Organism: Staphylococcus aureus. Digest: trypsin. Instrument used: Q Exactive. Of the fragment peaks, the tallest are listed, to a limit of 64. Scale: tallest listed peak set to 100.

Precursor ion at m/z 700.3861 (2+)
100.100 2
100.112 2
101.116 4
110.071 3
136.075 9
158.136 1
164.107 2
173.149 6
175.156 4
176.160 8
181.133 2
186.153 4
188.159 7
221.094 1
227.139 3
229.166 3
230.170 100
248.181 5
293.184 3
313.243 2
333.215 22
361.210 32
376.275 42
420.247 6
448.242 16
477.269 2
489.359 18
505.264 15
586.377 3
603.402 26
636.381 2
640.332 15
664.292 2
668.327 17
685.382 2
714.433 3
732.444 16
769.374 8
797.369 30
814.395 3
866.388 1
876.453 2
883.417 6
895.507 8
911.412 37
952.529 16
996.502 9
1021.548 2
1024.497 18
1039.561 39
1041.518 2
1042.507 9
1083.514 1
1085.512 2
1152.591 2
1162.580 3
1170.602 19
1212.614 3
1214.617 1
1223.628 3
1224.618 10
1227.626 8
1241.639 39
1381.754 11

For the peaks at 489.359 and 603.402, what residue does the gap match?
The separation is 114.043, consistent with asparagine (N) at residue mass 114.043.

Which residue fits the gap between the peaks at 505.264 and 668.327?
The two peaks differ by 163.063; this matches tyrosine (Y), residue mass 163.063.

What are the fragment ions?
- y1, 376.275
- y2, 489.359
- y3, 603.402
- y4, 732.444
- y5, 895.507
- y6, 952.529
- y7, 1039.561
- b1, 361.210
- b2, 448.242
- b3, 505.264
- b4, 668.327
- b5, 797.369
- b6, 911.412
- b7, 1024.497
- y3-NH3, 586.377
- y4-H2O, 714.433
- y7-H2O, 1021.548
- a1, 333.215
- a2, 420.247
- a3, 477.269
- a4, 640.332
- a5, 769.374
- a6, 883.417
- a7, 996.502
- internal-GY, 221.094
- Imm-Y, 136.075
- whole tag, 230.170

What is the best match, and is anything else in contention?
{"(tmt)-MSGYENLK(tmt)": "confident"}

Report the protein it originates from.
ATP-binding cassette domain-containing protein (D7S40_04435, A0A641A7R4), residues 85 to 92; it is shared, with other genes numbering 12.